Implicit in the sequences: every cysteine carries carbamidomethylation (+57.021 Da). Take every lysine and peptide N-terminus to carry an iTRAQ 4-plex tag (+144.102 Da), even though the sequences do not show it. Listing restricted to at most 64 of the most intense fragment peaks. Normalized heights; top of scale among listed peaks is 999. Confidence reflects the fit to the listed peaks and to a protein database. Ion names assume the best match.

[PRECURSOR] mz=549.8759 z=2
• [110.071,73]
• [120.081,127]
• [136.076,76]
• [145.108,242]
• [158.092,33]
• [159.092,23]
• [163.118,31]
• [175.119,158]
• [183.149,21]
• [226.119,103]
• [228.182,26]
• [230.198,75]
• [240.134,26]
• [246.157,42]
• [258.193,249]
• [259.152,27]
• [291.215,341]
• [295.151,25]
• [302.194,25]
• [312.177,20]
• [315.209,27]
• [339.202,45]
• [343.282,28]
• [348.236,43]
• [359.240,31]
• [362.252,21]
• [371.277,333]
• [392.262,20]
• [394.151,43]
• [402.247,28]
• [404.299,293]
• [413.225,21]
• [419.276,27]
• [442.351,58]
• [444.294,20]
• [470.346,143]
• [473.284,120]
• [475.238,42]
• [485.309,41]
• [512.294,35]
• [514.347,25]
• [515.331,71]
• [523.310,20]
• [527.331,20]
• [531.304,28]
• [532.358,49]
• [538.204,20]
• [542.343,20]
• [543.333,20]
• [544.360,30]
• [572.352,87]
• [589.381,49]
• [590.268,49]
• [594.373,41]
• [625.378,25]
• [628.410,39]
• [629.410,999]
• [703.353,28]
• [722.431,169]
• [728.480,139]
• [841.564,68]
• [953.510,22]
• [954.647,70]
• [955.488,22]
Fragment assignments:
291.215 → y1
404.299 → y2
532.358 → y3
629.410 → y4
315.209 → y4++
728.480 → y5
841.564 → y6
258.193 → b1
371.277 → b2
470.346 → b3
514.347 → y3-H2O
515.331 → y3-NH3
230.198 → a1
343.282 → a2
442.351 → a3
226.119 → internal PQ
339.202 → internal PQL
145.108 → whole tag
Likeliest peptide: IIVPQLK, 99%
PTMs: only the fixed ones | Molecular formula: C47[13C]6H95N11[15N]2O11 | Calculated mass: 1097.7416 Da | Backbone bonds with an ion: 6 of 6 | Organism: Mus musculus | Order not fixed by the main ion series: none

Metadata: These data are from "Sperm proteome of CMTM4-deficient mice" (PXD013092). This one is from Mus musculus. The protein sample was treated with trypsin for digestion. Instrument | Q Exactive.